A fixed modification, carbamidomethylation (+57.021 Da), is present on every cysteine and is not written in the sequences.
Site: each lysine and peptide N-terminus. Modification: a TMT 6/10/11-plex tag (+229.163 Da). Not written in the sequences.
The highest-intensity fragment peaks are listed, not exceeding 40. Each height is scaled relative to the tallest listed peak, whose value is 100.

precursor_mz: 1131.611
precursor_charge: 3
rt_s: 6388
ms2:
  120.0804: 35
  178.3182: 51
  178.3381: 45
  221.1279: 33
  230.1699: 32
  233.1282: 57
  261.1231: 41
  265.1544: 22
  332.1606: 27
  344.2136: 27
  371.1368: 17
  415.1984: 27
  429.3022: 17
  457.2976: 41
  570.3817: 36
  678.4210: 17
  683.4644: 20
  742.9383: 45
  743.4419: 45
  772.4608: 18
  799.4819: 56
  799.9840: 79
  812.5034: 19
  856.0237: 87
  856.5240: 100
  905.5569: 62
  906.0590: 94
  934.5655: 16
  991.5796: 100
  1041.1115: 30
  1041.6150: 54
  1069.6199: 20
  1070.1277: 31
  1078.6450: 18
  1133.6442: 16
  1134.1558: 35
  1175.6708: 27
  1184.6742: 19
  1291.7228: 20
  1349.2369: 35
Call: NIILEEGKEILVGDVGQTVDDPYATFV
Conf.: firm, 99%
Modifications: only the fixed ones
Molecular formula: C148[13C]8H248N32[15N]2O49
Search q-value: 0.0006
From protein: Cofilin-1 (CFL1, P23528)
Position in protein: 46-72
Organism: Homo sapiens
Cleavage: one end was not made by the enzyme
Stretches of unproven order: E6-K8, G13-D14, T18-T25, F26-V27
Peak assignments: y2 at 265.1544, b1 at 344.2136, b2 at 457.2976, b3 at 570.3817, b4 at 683.4644, b5 at 812.5034, b8²⁺ at 678.4210, b9²⁺ at 742.9383, b10²⁺ at 799.4819, b11²⁺ at 856.0237, b12²⁺ at 905.5569, b14²⁺ at 991.5796, b15²⁺ at 1041.1115, b16²⁺ at 1069.6199, b17²⁺ at 1133.6442, b18-NH3²⁺ at 1175.6708, a2 at 429.3022, int(PY-CO) at 233.1282, int(PY) at 261.1231, int(PYA) at 332.1606, Imm-F at 120.0804, cleaved tag at 230.1699, b9²⁺ isotope at 743.4419, b10²⁺ isotope at 799.9840, b11²⁺ isotope at 856.5240, b12²⁺ isotope at 906.0590, b15²⁺ isotope at 1041.6150, b16²⁺ isotope at 1070.1277, b17²⁺ isotope at 1134.1558

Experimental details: Sample species: Homo sapiens. Experimental condition: material: cultured cells. Cleaved with trypsin. Measured on Orbitrap Fusion Lumos (HCD).